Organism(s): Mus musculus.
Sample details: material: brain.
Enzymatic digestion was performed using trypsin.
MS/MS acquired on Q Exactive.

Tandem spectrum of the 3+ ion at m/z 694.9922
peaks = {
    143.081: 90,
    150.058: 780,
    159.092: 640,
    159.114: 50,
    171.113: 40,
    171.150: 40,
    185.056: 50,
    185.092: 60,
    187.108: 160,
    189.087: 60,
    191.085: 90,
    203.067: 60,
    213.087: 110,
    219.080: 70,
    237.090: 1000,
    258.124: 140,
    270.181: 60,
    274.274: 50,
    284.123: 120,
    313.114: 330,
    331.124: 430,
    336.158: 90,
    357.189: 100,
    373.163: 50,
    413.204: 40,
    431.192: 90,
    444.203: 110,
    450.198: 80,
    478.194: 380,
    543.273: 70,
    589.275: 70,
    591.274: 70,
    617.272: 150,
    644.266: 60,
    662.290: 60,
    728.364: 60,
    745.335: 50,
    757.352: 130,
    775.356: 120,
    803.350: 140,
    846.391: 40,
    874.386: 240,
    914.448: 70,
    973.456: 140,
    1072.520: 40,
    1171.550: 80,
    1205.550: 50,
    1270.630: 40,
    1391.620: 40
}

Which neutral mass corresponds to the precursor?
Multiplying (m/z − 1.00728) by 3 gives a neutral mass of 2081.955 Da.

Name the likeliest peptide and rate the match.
{"DSQFPSIPDAFWWAVVSM": 0.99}

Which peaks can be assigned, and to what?
y1 150.058, immonium W 159.092, VS-CO internal 159.114, AV internal 171.113, b2-H2O 185.056, PS internal 185.092, VS internal 187.108, b2 203.067, PD internal 213.087, y2-H2O 219.080, y2 237.090, WA internal 258.124, AVV internal 270.181, PDA internal 284.123, b3-H2O 313.114, b3 331.124, y3 336.158, WAV internal 357.189, WW internal 373.163, SIPD internal 413.204, PDAF internal 431.192, WWA internal 444.203, a4 450.198, b4 478.194, WWAV internal 543.273, AFWW internal 591.274, PDAFW internal 617.272, b6-H2O 644.266, b6 662.290, b7-H2O 757.352, b7 775.356, PDAFWW internal 803.350, b11 1205.550, b12 1391.620

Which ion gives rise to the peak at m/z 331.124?
mz=331.124; ion=b3; description=the first 3 residues (DSQ), charge 1+